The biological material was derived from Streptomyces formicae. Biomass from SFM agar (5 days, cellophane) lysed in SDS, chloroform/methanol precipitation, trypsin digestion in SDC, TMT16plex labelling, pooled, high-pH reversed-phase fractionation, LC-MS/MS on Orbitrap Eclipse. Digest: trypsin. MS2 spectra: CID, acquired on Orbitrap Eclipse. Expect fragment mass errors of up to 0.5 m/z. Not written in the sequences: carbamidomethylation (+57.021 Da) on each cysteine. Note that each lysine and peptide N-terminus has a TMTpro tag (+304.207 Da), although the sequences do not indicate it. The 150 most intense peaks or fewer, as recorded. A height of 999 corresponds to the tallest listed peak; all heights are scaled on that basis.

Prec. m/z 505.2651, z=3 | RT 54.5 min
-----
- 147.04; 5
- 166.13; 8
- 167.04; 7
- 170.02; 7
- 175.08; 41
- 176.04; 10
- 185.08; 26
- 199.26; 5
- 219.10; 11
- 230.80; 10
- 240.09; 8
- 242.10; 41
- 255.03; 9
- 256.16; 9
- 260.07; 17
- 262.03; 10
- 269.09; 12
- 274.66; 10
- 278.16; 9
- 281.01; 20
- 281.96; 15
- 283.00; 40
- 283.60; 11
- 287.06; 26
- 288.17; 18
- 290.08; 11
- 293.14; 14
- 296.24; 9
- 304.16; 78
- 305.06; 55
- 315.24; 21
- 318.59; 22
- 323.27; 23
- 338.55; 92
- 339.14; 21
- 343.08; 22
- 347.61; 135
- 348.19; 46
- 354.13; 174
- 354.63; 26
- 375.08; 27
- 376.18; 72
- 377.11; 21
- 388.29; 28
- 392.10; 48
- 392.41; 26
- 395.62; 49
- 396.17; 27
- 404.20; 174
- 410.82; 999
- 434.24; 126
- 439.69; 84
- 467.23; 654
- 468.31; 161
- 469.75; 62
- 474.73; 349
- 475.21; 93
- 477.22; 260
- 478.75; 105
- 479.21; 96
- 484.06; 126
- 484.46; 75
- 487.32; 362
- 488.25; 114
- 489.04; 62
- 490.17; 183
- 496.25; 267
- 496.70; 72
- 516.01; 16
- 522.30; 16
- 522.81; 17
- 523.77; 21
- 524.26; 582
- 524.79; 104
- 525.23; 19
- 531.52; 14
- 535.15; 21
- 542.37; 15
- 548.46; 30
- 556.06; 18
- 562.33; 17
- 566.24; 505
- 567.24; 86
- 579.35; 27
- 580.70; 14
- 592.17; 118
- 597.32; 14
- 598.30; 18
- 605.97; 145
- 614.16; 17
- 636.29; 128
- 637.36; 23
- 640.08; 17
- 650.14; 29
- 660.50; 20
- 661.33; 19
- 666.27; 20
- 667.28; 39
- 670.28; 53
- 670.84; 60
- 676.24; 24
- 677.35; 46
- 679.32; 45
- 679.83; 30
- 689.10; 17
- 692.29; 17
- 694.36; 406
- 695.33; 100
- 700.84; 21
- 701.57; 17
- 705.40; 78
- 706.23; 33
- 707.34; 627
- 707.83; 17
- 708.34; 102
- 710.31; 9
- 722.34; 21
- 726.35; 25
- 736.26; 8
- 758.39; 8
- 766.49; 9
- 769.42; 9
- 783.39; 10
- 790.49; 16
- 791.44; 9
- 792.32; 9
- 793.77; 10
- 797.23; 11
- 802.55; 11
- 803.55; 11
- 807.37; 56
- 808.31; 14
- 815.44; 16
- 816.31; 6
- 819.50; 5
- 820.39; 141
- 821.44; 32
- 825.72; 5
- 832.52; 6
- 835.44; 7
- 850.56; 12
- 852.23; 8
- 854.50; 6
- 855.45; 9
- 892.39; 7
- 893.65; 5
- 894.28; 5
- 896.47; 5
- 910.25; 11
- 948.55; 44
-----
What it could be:
1. DSEALQVYER | 99%
Calculated mass: 1512.7745 Da
Share of listed intensity explained: 57%
Backbone bonds with an ion: 7 of 9
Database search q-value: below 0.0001
Species: Streptomyces formicae
Residues whose order the peaks leave open: D1-E3
Fragment ions: 410.82 = b5++; 467.23 = y3; 707.34 = b4; 524.26 = b7++; 566.24 = y4; 694.36 = y5; 474.73 = b6++; 404.20 = y6++; 354.13 = b4++; 468.31 = y3 13C; 605.97 = b8++; 820.39 = b5; 347.61 = y5++; 636.29 = b3; 695.33 = y5 13C; 479.21 = a2; 567.24 = y4 13C; 439.69 = y7++; 304.16 = y2; 807.37 = y6; 670.28 = b9++; 948.55 = b6; 175.08 = y1; 821.44 = b5 13C; 637.36 = b3 13C; 808.31 = y6 13C